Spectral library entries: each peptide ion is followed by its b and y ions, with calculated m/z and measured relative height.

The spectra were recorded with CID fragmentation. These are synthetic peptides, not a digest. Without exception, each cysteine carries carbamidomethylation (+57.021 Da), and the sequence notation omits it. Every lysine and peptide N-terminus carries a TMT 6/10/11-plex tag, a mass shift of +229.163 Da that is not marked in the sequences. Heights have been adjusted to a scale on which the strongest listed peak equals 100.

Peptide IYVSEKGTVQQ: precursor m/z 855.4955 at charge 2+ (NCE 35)
343.254/9 [b1] | 506.318/12 [b2] | 589.863/6 [b6(2+)] | 605.386/10 [b3] |
618.374/6 [b7(2+)] | 668.897/26 [b8(2+)] | 684.372/1 [y10(2+)] | 692.418/6 [b4] |
718.432/33 [b9(2+)] | 782.461/100 [b10(2+)] | 821.461/9 [b5] | 889.530/9 [y6] |
1018.573/3 [y7] | 1105.605/11 [y8] | 1178.719/4 [b6] | 1204.673/8 [y9] |
1235.740/1 [b7] | 1336.788/2 [b8] | 1367.737/13 [y10] | 1435.856/3 [b9]

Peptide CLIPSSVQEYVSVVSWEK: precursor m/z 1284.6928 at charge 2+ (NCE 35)
376.276/7 [y1] | 390.201/22 [b1] | 503.285/40 [b2] | 505.318/11 [y2] |
616.369/100 [b3] | 663.369/2 [y9(2+)] | 691.398/10 [y3] | 713.422/1 [b4] |
727.890/2 [y10(2+)] | 778.430/34 [y4] | 791.919/2 [y11(2+)] | 800.454/8 [b5] |
841.454/3 [y12(2+)] | 877.498/30 [y5] | 887.486/9 [b6] | 976.567/12 [y6] |
986.554/11 [b7] | 1033.554/2 [y16(2+)] | 1063.599/45 [y7] | 1114.613/7 [b8] |
1162.667/14 [y8] | 1243.655/18 [b9] | 1325.730/16 [y9] | 1406.719/14 [b10] |
1454.773/11 [y10] | 1505.787/19 [b11] | 1582.831/15 [y11] | 1592.819/4 [b12] |
1681.900/6 [y12] | 1691.888/1 [b13] | 1768.932/8 [y13] | 1790.956/14 [b14] |
1855.964/2 [y14] | 1877.988/2 [b15] | 1953.017/86 [y15]

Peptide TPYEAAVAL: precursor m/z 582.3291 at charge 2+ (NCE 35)
203.139/33 [y2] | 791.414/17 [b5] | 862.451/100 [b6] | 961.519/100 [b7]

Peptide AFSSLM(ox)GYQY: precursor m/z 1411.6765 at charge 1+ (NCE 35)
448.276/8 [b2] | 535.308/12 [b3] | 622.340/22 [b4] | 677.260/1 [y5] |
735.424/46 [b5] | 790.344/2 [y6] | 877.376/1 [y7] | 882.459/30 [b6] |
939.481/19 [b7] | 964.408/2 [y8] | 1102.544/81 [b8] | 1111.476/5 [y9] |
1230.603/100 [b9]

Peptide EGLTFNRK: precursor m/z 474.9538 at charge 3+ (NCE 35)
188.642/2 [y1(2+)] | 266.692/2 [y2(2+)] | 323.714/13 [y3(2+)] | 359.213/12 [b1] |
376.276/29 [y1] | 397.248/5 [y4(2+)] | 416.234/6 [b2] | 447.772/8 [y5(2+)] |
504.314/3 [y6(2+)] | 524.293/15 [b7(2+)] | 529.318/14 [b3] | 532.824/100 [y7(2+)] |
630.366/26 [b4] | 646.420/24 [y3] | 777.434/7 [b5] | 891.477/2 [b6]

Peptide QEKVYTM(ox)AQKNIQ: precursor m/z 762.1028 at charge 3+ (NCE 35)
422.768/4 [b3(2+)] | 472.302/16 [b4(2+)] | 487.271/4 [b2] | 553.834/12 [b5(2+)] |
604.358/8 [b6(2+)] | 677.876/8 [b7(2+)] | 713.394/100 [b8(2+)] | 731.461/8 [y4] |
777.424/4 [b9(2+)] | 859.520/8 [y5] | 899.518/4 [y11(2+)] | 930.557/8 [y6] |
1069.616/4 [b12(2+)]

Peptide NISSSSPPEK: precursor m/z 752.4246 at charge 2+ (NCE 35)
344.213/23 [b1] | 376.276/21 [y1] | 457.297/18 [b2] | 505.318/4 [y2] |
524.280/1 [y8(2+)] | 544.329/16 [b3] | 602.371/16 [y3] | 631.361/15 [b4] |
699.424/100 [y4] | 718.393/21 [b5] | 786.456/20 [y5] | 805.425/44 [b6] |
873.488/13 [y6] | 902.478/1 [b7] | 960.520/15 [y7] | 1047.552/31 [y8] |
1128.573/11 [b9] | 1160.636/8 [y9]

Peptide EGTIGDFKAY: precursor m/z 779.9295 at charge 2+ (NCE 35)
359.213/19 [b1] | 416.234/8 [b2] | 517.282/23 [b3] | 600.827/3 [y9(2+)] |
610.376/8 [y3] | 630.366/20 [b4] | 653.874/82 [b8(2+)] | 687.387/7 [b5] |
757.445/100 [y4] | 802.414/91 [b6] | 872.472/5 [y5] | 929.493/22 [y6] |
949.483/8 [b7] | 1042.577/5 [y7] | 1143.625/1 [y8] | 1200.646/8 [y9]